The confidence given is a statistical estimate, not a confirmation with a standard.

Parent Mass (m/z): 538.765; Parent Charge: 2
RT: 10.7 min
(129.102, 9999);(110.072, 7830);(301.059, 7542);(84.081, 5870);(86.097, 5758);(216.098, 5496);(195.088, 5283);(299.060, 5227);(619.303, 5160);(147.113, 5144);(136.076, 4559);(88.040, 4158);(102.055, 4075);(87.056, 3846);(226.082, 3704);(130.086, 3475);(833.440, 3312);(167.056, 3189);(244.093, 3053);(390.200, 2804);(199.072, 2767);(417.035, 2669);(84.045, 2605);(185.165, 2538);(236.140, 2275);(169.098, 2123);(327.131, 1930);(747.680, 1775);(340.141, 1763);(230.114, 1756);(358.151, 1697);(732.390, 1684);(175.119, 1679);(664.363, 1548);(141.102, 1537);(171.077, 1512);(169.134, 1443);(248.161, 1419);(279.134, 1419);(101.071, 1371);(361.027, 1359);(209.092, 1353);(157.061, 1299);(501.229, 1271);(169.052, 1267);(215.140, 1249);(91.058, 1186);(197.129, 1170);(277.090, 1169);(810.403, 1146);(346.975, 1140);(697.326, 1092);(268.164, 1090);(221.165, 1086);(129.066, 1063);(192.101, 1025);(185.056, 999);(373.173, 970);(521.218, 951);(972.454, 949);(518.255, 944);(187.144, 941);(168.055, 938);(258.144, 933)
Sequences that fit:
- NETLTQNEK [0.99]
Theoretical neutral mass: 1075.5146 Da | Matched intensity: 45% | Bond coverage: 6 of 8 | Residues the ladder does not order: N1-E2, N7-E8
Peak annotations:
(129.102, 9999) y1-H2O;(110.072, 7830) ?;(301.059, 7542) ?;(84.081, 5870) K-NH3 immonium;(86.097, 5758) L/I immonium;(216.098, 5496) a2;(195.088, 5283) ?;(299.060, 5227) ?;(619.303, 5160) y5;(147.113, 5144) y1;(136.076, 4559) ?;(88.040, 4158) ?;(102.055, 4075) E immonium;(87.056, 3846) a1;(226.082, 3704) b2-H2O;(130.086, 3475) y1-NH3;(833.440, 3312) y7;(167.056, 3189) ?;(244.093, 3053) b2;(390.200, 2804) y3;(199.072, 2767) ?;(417.035, 2669) ?;(84.045, 2605) E-H2O immonium;(185.165, 2538) ?;(236.140, 2275) ?;(169.098, 2123) ?;(327.131, 1930) b3-H2O;(747.680, 1775) ?;(340.141, 1763) ?;(230.114, 1756) ?;(358.151, 1697) ?;(732.390, 1684) y6;(175.119, 1679) ?;(664.363, 1548) ?;(141.102, 1537) ?;(171.077, 1512) ?;(169.134, 1443) ?;(248.161, 1419) ?;(279.134, 1419) ?;(101.071, 1371) Q immonium;(361.027, 1359) ?;(209.092, 1353) ?;(157.061, 1299) ?;(501.229, 1271) y4-NH3;(169.052, 1267) ?;(215.140, 1249) ?;(91.058, 1186) ?;(197.129, 1170) ?;(277.090, 1169) ?;(810.403, 1146) ?;(346.975, 1140) ?;(697.326, 1092) ?;(268.164, 1090) ?;(221.165, 1086) ?;(129.066, 1063) ?;(192.101, 1025) ?;(185.056, 999) ?;(373.173, 970) y3-NH3;(521.218, 951) ?;(972.454, 949) ?;(518.255, 944) y4;(187.144, 941) ?;(168.055, 938) ?;(258.144, 933) y2-H2O

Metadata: The sample originates from Plasmodium falciparum 3D7. Proteins were cut into peptides with trypsin. Run on Q Exactive HF, fragmented with HCD.